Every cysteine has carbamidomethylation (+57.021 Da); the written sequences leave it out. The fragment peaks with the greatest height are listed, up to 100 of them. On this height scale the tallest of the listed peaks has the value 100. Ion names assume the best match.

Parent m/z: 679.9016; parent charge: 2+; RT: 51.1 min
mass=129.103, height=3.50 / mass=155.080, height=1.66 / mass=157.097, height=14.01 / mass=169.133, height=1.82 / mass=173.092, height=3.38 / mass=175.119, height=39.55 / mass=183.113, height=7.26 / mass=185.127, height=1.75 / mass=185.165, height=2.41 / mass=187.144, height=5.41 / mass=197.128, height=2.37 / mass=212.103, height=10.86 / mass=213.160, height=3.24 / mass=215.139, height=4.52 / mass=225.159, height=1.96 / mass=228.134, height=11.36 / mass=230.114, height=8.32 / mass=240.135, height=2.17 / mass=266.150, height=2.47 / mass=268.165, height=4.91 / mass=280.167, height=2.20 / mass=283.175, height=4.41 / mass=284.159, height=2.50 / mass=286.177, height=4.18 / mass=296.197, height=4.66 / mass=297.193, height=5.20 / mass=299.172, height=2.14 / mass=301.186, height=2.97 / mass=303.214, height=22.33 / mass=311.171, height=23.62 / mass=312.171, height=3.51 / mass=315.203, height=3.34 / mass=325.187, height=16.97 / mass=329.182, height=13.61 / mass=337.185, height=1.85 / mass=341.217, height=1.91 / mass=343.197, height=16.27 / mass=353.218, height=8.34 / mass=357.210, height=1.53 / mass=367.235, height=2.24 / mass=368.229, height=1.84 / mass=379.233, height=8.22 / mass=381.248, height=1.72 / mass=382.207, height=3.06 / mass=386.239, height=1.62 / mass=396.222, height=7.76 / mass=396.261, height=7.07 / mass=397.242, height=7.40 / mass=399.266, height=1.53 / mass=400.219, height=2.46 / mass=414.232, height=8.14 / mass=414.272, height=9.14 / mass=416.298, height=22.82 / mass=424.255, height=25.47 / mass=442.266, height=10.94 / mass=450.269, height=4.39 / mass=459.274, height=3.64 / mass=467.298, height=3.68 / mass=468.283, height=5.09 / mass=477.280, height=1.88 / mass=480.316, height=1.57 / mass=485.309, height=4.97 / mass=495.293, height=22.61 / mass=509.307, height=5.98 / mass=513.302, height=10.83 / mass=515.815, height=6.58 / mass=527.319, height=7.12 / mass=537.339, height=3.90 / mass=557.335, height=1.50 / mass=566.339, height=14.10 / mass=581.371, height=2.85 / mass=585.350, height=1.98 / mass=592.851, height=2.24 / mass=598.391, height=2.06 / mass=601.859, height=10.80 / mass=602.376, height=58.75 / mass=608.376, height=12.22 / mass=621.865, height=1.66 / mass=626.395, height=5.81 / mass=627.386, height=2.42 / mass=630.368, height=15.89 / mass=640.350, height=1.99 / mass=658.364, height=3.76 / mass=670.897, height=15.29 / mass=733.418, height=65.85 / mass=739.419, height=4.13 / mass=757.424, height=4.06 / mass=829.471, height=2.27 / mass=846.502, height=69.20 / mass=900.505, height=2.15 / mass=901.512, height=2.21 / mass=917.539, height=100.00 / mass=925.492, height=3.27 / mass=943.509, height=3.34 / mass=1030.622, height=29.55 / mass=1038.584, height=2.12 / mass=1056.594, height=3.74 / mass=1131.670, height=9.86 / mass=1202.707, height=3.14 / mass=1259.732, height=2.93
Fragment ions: 175.119 y1+ +R | 303.214 y2+ +K | 416.298 y3+ +L | 602.376 y4+ +W | 733.418 y5+ +M | 846.502 y6+ +L | 917.539 y7+ +A | 459.274 y7++ | 1030.622 y8+ +L | 515.815 y8++ | 1131.670 y9+ +T | 566.339 y9++ | 1202.707 y10+ +A | 601.859 y10++ | 1259.732 y11+ +G | 630.368 y11++ | 157.097 b2+ +VG | 228.134 b3+ +A | 329.182 b4+ +T | 442.266 b5+ +L | 513.302 b6+ +A | 757.424 b8+ +LM | 943.509 b9+ +W | 1056.594 b10+ +L | 592.851 b11++ +K | 585.350 y4-NH3+ | 829.471 y6-NH3+ | 900.505 y7-NH3+ | 557.335 y9-H2O++ | 311.171 b4-H2O+ | 424.255 b5-H2O+ | 495.293 b6-H2O+ | 608.376 b7-H2O+ | 739.419 b8-H2O+ | 925.492 b9-H2O+ | 1038.584 b10-H2O+ | 129.103 a2+ | 301.186 a4+ | 414.272 a5+ | 485.309 a6+ | 670.897 parent-H2O++ | 155.080 internal AT-H2O | 173.092 internal AT | 185.127 internal LA | 187.144 internal TL-CO | 197.128 internal TL-H2O | 212.103 internal GAT-H2O | 215.139 internal TL | 230.114 internal GAT | 268.165 internal ATL-H2O | 286.177 internal ATL | 343.197 internal GATL | 901.512 y7-NH3+ M+1
Best match: VGATLALMWLKR, secure, 99%
Elemental formula: C63H107N17O14S | Error: -1.3 ppm | Neutral mass: 1357.789 Da

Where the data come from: Sample species: Homo sapiens. Digest: trypsin. Peptides were fragmented with HCD.